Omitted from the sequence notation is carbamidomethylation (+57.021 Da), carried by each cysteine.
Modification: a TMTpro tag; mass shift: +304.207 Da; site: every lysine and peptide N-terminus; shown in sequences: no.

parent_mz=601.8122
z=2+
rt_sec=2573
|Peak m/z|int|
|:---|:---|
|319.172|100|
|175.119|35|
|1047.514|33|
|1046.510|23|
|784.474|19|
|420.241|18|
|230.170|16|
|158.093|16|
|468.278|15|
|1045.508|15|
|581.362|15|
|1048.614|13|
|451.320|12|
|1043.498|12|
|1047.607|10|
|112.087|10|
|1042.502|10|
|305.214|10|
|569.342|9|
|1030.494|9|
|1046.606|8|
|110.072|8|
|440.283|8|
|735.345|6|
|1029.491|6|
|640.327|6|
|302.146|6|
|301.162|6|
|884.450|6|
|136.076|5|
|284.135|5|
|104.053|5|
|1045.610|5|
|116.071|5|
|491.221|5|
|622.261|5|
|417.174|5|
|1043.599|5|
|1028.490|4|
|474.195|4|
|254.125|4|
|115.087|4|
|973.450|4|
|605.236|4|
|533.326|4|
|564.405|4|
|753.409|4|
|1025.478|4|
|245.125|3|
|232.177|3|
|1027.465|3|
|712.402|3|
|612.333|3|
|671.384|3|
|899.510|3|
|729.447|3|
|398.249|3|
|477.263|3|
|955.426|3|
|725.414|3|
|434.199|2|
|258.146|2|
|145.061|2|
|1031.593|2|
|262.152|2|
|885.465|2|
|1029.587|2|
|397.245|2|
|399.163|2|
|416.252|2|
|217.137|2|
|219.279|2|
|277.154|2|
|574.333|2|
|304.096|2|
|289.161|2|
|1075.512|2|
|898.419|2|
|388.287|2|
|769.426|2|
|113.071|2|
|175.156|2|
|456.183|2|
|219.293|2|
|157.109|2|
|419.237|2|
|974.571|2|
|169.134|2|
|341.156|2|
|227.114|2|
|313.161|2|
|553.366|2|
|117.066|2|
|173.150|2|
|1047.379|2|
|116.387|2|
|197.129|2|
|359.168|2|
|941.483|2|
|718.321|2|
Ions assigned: [(104.053, "M immonium"), (112.087, "R-NH3 immonium"), (117.066, "GS-CO internal"), (136.076, "Y immonium"), (145.061, "GS internal"), (157.109, "y1-H2O"), (158.093, "y1-NH3"), (175.119, "y1"), (245.125, "y2-NH3"), (262.152, "y2"), (301.162, "y3-H2O"), (302.146, "y3-NH3"), (304.096, "MGN(+0.98) internal"), (305.214, "tag ion"), (319.172, "y3"), (359.168, "y7-H2O(2+)"), (417.174, "y4-NH3"), (434.199, "y4"), (440.283, "a1"), (468.278, "b1"), (474.195, "y5-NH3"), (491.221, "y5"), (553.366, "a2"), (581.362, "b2"), (605.236, "y6-NH3"), (622.261, "y6"), (712.402, "b3"), (718.321, "y7-NH3"), (735.345, "y7"), (769.426, "b4"), (884.450, "b5")]
Peptide matches:
1. YLMGN(+0.98)GSR | very high
Monoisotopic mass: 1201.6086 Da
Error: +1.0 ppm
Matched intensity: 44%
Backbone bonds with an ion: 7 of 7
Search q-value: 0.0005
Precursor neutral mass: 1201.610 Da

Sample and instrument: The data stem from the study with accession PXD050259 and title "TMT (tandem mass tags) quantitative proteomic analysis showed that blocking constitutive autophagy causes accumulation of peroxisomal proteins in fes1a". The specimen is from Arabidopsis thaliana. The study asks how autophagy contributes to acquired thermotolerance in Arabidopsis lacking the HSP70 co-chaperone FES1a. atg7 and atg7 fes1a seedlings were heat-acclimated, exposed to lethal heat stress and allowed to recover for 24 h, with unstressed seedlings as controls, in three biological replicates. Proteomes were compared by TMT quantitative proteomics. The sample: material: seedlings; medium: MS solid medium. Protein cleavage by trypsin. Instrument: Q Exactive HF, HCD.